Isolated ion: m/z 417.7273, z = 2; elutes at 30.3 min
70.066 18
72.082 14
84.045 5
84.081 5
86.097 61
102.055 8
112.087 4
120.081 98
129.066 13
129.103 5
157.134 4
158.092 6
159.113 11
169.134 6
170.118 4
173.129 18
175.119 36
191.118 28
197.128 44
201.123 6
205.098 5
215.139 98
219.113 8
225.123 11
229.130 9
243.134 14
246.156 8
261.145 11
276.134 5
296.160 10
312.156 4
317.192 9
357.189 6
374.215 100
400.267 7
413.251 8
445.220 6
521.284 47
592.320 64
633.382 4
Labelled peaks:
m/z 175.119: y1 +R
m/z 246.156: y2 +A
m/z 317.192: y3 +A
m/z 374.215: y4 +G
m/z 521.284: y5 +F
m/z 261.145: y5++
m/z 592.320: y6 +A
m/z 243.134: b2 +EI
m/z 158.092: y1-NH3
m/z 229.130: y2-NH3
m/z 357.189: y4-NH3
m/z 225.123: b2-H2O
m/z 296.160: b3-H2O
m/z 102.055: a1
m/z 215.139: a2
m/z 129.066: int. GA
m/z 191.118: int. AF-CO
m/z 205.098: int. FG
m/z 219.113: int. AF
m/z 276.134: int. AFG
m/z 84.045: imm(E-H2O)
m/z 86.097: imm(L/I)
m/z 112.087: imm(R-NH3)
m/z 120.081: imm(F)
Best candidate: EIAFGAAR
Match probability: 99%
Calculated mass: 833.4396 Da
Precursor mass error: +0.6 ppm
Matched intensity: 80%
Precursor neutral mass: 833.440 Da
Residues whose order the peaks leave open: E1-I2

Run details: The biological material was derived from Frankia alni ACN14a. Enzyme used for proteolysis: trypsin. Mass spectrometer used: Q Exactive.